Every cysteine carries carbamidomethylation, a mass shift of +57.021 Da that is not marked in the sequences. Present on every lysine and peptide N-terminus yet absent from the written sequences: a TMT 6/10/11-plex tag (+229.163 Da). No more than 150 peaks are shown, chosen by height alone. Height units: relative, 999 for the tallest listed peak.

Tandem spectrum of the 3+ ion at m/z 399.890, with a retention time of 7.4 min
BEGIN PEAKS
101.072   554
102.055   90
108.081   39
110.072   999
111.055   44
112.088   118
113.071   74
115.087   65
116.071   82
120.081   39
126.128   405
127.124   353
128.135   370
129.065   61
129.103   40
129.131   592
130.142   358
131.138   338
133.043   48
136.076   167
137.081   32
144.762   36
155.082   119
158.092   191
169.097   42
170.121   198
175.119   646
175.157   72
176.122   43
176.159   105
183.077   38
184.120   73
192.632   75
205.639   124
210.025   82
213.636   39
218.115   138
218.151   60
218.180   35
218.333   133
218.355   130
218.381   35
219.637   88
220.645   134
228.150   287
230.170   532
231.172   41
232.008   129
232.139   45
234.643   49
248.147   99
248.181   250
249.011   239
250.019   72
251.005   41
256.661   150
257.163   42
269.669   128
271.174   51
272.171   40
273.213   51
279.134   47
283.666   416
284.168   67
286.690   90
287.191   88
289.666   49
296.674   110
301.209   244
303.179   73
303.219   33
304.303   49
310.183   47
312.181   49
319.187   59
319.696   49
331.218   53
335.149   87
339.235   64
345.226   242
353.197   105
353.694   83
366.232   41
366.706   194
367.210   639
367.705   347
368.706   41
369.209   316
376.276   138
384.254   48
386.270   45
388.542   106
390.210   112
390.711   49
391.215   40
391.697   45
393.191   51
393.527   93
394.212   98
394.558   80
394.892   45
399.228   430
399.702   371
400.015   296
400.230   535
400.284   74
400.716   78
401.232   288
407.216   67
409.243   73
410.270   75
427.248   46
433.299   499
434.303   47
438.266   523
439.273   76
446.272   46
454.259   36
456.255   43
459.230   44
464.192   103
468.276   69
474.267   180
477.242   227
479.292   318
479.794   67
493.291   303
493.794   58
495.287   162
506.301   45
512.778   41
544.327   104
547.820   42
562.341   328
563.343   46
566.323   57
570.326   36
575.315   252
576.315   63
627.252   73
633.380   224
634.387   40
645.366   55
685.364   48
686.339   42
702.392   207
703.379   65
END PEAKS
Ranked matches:
1. HQQTEGLR: 0.99
Observed mass: 1196.648 Da; Residues the ladder does not order: G6-L7
Fragment matches:
110.072	H immonium
175.119	y_1
129.131	reporter ion
101.072	Q immonium
230.170	intact tag
126.128	reporter ion
128.135	reporter ion
130.142	reporter ion
127.124	reporter ion
131.138	reporter ion
575.315	y_5
345.226	y_3
158.092	y_1-17
474.267	y_4
495.287	b_2
112.088	R-17 immonium
248.147	b_2^2
394.212	parent-17^3
102.055	E immonium
184.120	b_1^2
407.216	y_7-18^2
703.379	y_6
339.235	a_1
576.315	y_5 iso1
271.174	y_2-17
312.181	b_3^2
685.364	y_6-18
176.122	y_1 iso1
456.255	y_4-18
686.339	y_6-17
231.172	intact tag iso1

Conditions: Derived from Rattus norvegicus. The digest was prepared with trypsin. Recorded with HCD fragmentation (instrument: Q Exactive HF).